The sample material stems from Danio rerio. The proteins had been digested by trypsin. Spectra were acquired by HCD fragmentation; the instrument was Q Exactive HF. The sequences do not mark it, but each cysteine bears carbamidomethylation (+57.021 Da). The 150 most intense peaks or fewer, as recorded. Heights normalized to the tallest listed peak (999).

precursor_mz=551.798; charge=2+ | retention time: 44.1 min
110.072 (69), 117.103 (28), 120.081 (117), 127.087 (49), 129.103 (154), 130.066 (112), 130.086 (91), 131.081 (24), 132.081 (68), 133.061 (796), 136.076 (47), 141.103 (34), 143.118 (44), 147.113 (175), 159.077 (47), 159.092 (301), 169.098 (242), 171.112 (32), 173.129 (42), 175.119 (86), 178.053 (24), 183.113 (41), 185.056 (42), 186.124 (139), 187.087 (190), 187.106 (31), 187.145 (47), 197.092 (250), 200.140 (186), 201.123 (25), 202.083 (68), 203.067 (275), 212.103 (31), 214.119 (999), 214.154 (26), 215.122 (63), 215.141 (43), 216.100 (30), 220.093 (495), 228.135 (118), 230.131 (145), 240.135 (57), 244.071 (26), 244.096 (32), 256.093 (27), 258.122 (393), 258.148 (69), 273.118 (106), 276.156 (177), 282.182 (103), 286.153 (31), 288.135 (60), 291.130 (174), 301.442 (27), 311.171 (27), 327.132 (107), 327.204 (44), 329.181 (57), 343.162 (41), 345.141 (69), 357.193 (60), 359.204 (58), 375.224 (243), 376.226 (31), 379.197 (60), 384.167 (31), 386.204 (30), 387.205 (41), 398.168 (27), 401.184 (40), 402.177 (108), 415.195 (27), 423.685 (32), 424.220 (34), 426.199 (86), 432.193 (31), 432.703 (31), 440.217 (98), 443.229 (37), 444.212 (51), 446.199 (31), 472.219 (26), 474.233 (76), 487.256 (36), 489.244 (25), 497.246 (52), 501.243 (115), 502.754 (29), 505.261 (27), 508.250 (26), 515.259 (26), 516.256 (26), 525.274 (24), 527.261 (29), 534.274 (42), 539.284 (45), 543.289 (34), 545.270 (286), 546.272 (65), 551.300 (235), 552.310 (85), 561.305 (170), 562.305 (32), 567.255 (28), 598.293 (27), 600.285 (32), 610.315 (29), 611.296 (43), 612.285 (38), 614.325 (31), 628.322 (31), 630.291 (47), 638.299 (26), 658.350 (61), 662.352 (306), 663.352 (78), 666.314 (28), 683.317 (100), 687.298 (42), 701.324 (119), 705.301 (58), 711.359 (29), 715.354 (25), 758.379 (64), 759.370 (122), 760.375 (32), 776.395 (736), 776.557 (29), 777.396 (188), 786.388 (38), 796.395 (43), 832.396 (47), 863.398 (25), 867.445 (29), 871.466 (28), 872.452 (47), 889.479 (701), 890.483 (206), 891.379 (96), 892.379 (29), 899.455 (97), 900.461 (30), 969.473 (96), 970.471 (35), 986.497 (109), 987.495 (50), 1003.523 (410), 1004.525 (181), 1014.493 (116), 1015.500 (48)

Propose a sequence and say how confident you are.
{"VNINTWVEK": "99%"}

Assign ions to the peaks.
129.103,y1-18
130.086,y1-17
147.113,y1
159.092,Imm-W
186.124,a2
197.092,b2-17
200.140,NI-28 internal
214.119,b2
215.122,b2 iso1
216.100,NT internal
228.135,NI internal
258.148,y2-18
276.156,y2
286.153,WV internal
288.135,TW internal
311.171,INT-18 internal
327.204,b3
329.181,INT internal
375.224,y3
376.226,y3 iso1
384.167,NTW-18 internal
387.205,TWV internal
402.177,NTW internal
415.195,WVE internal
424.220,b4-17
443.229,NINT internal
515.259,INTW internal
543.289,parent-17^2
561.305,y4
562.305,y4 iso1
662.352,y5
663.352,y5 iso1
758.379,y6-18
759.370,y6-17
760.375,y6-17 iso1
776.395,y6
777.396,y6 iso1
871.466,y7-18
872.452,y7-17
889.479,y7
890.483,y7 iso1
986.497,y8-17
987.495,y8-17 iso1
1003.523,y8
1004.525,y8 iso1
Apparently also in the isolation window: AWVDQTIASN, charge 2, m/z 552.77; its peaks: y1 133.061, y2 220.093, b2 258.122, y3 291.130, b3 357.193, b4 472.219, y5 505.261, b6 701.324